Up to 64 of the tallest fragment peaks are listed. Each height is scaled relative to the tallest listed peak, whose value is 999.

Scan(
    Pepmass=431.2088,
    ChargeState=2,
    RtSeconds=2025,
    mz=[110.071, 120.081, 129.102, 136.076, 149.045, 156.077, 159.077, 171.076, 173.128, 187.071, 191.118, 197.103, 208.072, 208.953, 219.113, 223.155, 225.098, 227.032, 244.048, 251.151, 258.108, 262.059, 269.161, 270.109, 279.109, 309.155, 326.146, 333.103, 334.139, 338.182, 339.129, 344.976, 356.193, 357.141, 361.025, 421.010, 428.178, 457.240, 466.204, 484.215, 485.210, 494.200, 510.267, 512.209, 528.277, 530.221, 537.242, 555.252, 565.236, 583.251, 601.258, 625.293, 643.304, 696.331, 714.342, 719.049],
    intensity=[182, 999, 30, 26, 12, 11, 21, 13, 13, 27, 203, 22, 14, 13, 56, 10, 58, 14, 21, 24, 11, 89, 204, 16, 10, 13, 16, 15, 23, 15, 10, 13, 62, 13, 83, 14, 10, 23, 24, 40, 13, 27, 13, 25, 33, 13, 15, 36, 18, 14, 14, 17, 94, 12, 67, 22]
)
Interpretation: FADATSHL, 0.99
Mass error: +0.2 ppm
Matched intensity: 75%
Bond coverage: 6 of 7
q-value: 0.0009
Protein's organism: Homo sapiens
Ions assigned:
* 269.161 = y2
* 356.193 = y3
* 457.240 = y4
* 528.277 = y5
* 643.304 = y6
* 714.342 = y7
* 219.113 = b2
* 334.139 = b3
* 251.151 = y2-18
* 338.182 = y3-18
* 510.267 = y5-18
* 625.293 = y6-18
* 696.331 = y7-18
* 191.118 = a2
* 159.077 = internal AD-28
* 187.071 = internal AD
* 197.103 = internal SH-28
* 225.098 = internal SH
* 258.108 = internal ADA
* 326.146 = internal TSH
* 110.071 = H immonium
* 120.081 = F immonium

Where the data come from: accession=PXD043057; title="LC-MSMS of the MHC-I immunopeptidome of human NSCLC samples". Material from Homo sapiens was analysed. Conditions of this sample: material: lung tumor tissue; clinical group: non-small cell lung carcinoma; extract: MHC class I immunoprecipitation (W6/32), eluted peptides. Data were acquired on peptides that had not been treated with a protease. The data come from orbitrap.